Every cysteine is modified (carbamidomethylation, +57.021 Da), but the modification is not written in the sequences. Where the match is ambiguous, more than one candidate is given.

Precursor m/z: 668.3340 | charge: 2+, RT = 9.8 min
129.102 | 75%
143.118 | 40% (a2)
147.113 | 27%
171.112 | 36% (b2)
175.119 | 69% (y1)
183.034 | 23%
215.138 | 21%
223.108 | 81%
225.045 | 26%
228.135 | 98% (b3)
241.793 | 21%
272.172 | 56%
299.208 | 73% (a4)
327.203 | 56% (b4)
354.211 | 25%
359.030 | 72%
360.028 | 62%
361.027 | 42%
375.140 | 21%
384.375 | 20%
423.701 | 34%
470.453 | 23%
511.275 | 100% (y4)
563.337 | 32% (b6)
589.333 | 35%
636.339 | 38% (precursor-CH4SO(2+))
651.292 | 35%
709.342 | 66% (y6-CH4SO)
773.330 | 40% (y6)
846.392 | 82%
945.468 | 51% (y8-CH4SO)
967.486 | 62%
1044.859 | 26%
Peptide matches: {"GLGVVHM(+15.99)DHQAR": "near certain, 98%"}
Modified residues: oxidation on M7 | Molecular formula: C55H90N20O17S | Theoretical neutral mass: 1334.6514 Da | Error: +1.6 ppm | Cleavages seen: 6 of 11 | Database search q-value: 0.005

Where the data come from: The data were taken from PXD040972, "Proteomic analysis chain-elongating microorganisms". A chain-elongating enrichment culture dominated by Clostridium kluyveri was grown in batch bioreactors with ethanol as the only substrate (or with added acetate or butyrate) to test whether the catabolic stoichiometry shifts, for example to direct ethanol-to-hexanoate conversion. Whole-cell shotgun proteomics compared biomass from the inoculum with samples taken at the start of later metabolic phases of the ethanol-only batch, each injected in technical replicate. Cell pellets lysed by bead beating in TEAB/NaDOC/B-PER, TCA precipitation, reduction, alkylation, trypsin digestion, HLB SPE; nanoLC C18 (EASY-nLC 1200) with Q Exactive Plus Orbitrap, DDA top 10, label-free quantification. Experimental condition: organism: Clostridium kluyveri-dominated enrichment culture; material: cell pellet; medium: mineral medium. The enzyme used for digestion was trypsin. Precursors were fragmented using HCD.